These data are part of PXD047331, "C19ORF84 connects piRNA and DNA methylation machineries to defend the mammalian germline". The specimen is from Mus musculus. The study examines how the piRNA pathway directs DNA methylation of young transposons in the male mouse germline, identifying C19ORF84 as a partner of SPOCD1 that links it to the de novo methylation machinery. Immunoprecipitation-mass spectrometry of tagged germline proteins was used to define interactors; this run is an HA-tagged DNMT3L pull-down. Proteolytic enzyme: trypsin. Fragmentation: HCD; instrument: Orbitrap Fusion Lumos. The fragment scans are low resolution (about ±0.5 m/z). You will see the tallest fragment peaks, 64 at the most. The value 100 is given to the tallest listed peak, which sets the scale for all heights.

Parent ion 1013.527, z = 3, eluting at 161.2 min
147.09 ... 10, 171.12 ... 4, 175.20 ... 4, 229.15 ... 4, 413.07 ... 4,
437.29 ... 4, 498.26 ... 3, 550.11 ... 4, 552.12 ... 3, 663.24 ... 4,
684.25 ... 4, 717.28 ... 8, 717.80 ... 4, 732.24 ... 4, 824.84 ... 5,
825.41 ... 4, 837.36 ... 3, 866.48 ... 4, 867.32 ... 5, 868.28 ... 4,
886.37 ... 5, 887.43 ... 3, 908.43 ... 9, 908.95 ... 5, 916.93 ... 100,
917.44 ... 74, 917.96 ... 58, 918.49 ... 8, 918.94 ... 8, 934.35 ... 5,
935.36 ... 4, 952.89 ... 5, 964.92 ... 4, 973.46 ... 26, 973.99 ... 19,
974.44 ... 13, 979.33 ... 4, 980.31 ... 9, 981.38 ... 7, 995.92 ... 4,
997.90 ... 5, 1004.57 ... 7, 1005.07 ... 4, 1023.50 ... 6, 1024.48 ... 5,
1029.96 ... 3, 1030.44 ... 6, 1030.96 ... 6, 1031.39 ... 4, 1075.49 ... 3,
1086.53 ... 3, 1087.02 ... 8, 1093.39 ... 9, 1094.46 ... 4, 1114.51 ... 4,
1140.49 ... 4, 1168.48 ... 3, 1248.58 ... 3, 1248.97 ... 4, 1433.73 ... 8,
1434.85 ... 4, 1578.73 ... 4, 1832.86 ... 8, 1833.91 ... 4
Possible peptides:
1. DLDSLC[Carbamidomethyl]YLLIPSAGSPEALHSDLSPVLR, 0.99
Monoisotopic mass: 3037.5430 Da; Matched intensity: 40%; Bond coverage: 12 of 27; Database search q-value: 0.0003; Neutral mass: 3037.559 Da
Fragment annotation: 917.44 -> y18^2, 973.46 -> y19^2, 980.31 -> b8, 908.43 -> y18-17^2 or y18-18^2, 1093.39 -> b9, 1087.02 -> y21^2, 1433.73 -> y13, 717.28 -> y13^2, 1832.86 -> y18, 981.38 -> b8 13C, 1023.50 -> y9, 824.84 -> y16^2, 867.32 -> b7, 1024.48 -> y9 13C, 886.37 -> y8, 413.07 -> b4-18, 1434.85 -> y13 13C, 229.15 -> b2, 684.25 -> y6, 1833.91 -> y18 13C, 175.20 -> y1, 1094.46 -> b9 13C, 1248.58 -> y23^2, 887.43 -> y8 13C, 1029.96 -> y20^2, 1075.49 -> b9-18